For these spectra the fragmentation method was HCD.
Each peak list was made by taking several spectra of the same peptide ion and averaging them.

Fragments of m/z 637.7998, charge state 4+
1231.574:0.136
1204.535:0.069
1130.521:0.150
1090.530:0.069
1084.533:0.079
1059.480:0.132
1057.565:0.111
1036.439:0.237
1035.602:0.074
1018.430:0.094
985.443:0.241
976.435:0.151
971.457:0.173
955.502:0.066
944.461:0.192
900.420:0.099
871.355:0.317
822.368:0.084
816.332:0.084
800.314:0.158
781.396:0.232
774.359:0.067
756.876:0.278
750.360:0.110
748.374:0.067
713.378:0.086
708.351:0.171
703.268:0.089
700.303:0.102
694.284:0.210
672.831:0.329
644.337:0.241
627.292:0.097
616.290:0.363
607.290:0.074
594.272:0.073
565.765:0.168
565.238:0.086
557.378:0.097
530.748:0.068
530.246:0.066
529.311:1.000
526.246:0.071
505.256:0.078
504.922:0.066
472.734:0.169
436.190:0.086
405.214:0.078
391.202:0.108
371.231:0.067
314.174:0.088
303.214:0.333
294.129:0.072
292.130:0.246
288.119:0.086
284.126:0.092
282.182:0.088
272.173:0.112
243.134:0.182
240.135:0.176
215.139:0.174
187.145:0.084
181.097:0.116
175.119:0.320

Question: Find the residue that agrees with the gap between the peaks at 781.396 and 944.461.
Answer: The observed gap, 163.065, agrees with the residue mass of tyrosine (Y), 163.063.

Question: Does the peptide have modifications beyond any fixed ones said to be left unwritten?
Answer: Reportable modification: yes; carbamidomethylation on C5.

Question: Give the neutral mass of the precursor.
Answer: 2547.170 Da = 4 × (m/z − 1.00728).

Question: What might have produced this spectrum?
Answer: EKINC[+57.0215]FEDPALTADYHDPEKR (confident, 99%)

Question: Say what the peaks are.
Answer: y1 175.119 | y2 303.214 | y4 529.311 | y5 644.337 | y6 781.396 | y6^2 391.202 | y7 944.461 | y7^2 472.734 | y8 1059.480 | y8^2 530.246 | y9 1130.521 | y9^2 565.765 | y10 1231.574 | y10^2 616.290 | y11^2 672.831 | y12^2 708.351 | y13^2 756.876 | y13^3 504.922 | b3 371.231 | b8 1036.439 | b10 1204.535 | y10-H2O^2 607.290 | b2-H2O 240.135 | b5-H2O 627.292 | b6-H2O 774.359 | b8-H2O 1018.430 | LT-CO internal 187.145 | LT internal 215.139 | PAL internal 282.182 | DPA internal 284.126 | TAD internal 288.119 | y13^3+i 505.256 | y8^2+i 530.748